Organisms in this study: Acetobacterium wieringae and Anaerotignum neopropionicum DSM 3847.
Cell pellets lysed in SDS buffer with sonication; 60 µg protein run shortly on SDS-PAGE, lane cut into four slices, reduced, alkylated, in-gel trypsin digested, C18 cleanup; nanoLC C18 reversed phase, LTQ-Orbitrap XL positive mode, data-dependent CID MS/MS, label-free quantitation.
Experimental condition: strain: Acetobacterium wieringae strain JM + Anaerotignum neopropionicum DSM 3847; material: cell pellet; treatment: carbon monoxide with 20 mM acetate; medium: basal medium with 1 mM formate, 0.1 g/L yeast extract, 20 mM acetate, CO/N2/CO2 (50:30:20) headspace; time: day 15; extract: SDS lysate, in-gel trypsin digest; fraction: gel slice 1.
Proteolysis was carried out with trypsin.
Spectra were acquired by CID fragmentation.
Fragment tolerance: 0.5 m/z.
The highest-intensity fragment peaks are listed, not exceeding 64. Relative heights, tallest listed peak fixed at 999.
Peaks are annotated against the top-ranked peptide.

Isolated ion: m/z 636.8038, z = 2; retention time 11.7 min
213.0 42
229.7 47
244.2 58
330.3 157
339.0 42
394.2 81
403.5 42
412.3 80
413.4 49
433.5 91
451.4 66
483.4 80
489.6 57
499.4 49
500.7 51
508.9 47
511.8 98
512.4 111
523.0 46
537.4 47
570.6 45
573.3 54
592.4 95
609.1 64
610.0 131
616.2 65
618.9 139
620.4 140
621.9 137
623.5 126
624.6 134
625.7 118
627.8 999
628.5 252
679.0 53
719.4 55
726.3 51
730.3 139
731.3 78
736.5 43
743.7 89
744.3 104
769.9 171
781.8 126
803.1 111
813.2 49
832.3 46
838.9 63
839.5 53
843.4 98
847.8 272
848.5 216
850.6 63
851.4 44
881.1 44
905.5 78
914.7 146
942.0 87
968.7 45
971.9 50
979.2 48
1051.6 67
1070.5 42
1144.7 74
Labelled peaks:
433.5: y5
730.3: y7
843.4: y8
914.7: y9
968.7: b10
412.3: b5-H2O
1051.6: b11-H2O
627.8: p-H2O(2+)
731.3: y7 iso1
Peptide: EGATAIC(cam)HGATGK
Probability: 0.99
Also possible: none in contention
Modified residues: carbamidomethylation on C7
Chemical formula: C51H85N17O19S
Precursor mass error: +0.2 ppm
Explained intensity: 27%
Source protein: Argininosuccinate synthase (argG_2, A0A136WIL8)
Organism: Anaerotignum neopropionicum
Observed mass: 1271.593 Da